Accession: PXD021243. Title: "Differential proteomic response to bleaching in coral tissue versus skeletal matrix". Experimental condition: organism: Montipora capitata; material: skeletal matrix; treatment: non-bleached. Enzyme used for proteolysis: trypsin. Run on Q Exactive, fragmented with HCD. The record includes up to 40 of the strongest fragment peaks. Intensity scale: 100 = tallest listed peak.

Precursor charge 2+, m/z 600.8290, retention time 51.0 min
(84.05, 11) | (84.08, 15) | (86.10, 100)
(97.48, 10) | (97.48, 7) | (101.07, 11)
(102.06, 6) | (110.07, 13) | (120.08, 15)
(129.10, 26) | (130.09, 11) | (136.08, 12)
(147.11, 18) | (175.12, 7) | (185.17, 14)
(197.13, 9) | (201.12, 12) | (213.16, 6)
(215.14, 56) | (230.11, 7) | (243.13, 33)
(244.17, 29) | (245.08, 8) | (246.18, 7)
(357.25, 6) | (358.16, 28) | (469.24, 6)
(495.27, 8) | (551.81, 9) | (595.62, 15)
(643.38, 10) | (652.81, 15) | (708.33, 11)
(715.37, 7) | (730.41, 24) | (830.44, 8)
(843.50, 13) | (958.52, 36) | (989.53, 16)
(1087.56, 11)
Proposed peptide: IEDLSGQTIPK
Match probability: 0.99
PTMs: none
Chemical formula: C52H89N13O19
Calculated mass: 1199.6398 Da
Precursor mass error: +3.1 ppm
Cleavages seen: 8 of 10
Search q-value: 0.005
Cleavage: one end was not made by the enzyme
Order taken from the database: G6-T8
Peak annotations:
m/z 147.11: y1
m/z 244.17: y2
m/z 357.25: y3
m/z 643.38: y6
m/z 730.41: y7
m/z 843.50: y8
m/z 958.52: y9
m/z 1087.56: y10
m/z 243.13: b2
m/z 358.16: b3
m/z 129.10: y1-H2O
m/z 130.09: y1-NH3
m/z 215.14: a2
m/z 201.12: internal LS
m/z 230.11: internal QT
m/z 245.08: internal ED
m/z 84.05: immonium E-H2O
m/z 84.08: immonium K-NH3
m/z 86.10: immonium L/I
m/z 101.07: immonium Q
m/z 102.06: immonium E